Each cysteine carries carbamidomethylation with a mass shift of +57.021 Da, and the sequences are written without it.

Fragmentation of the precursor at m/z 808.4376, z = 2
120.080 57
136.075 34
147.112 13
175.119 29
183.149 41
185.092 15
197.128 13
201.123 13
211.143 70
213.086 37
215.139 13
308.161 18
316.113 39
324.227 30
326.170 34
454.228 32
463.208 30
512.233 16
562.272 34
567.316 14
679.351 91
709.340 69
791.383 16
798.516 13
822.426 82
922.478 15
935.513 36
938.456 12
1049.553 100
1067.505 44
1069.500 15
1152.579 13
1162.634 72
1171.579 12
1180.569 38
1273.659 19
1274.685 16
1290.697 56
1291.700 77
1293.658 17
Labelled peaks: 175.119 y1, 463.208 y3, 562.272 y4, 709.340 y5, 822.426 y6, 935.513 y7, 1049.553 y8, 1162.634 y9, 1290.697 y10, 213.086 b2, 326.170 b3, 454.228 b4, 567.316 b5, 1273.659 y10-NH3, 308.161 b3-H2O, 185.092 a2, 120.080 imm(F), 1291.700 y10 isotope
ID: DPIQLNLLFVQCR 99%
Modifications: only the fixed ones; Molecular formula: C72H118N20O20S; Explained intensity: 58%; Bonds covered: 10 of 12; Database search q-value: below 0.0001; Residues the ladder does not order: D1-P2, Q11-C12
Likely interfering peptide: LPLIIEFTQESAQK/2 at m/z 808.95, with 147.112 y1, 211.143 b2, 324.227 b3, 791.383 y7, 938.456 y8, 1067.505 y9, 1293.658 y11

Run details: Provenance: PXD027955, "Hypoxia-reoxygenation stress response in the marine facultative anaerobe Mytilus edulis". The sample analysed here came from Mytilus edulis. The sample: material: digestive gland mitochondria; extract: phosphoprotein enrichment; treatment: normoxic control. Protein cleavage by trypsin. Instrument: Q Exactive.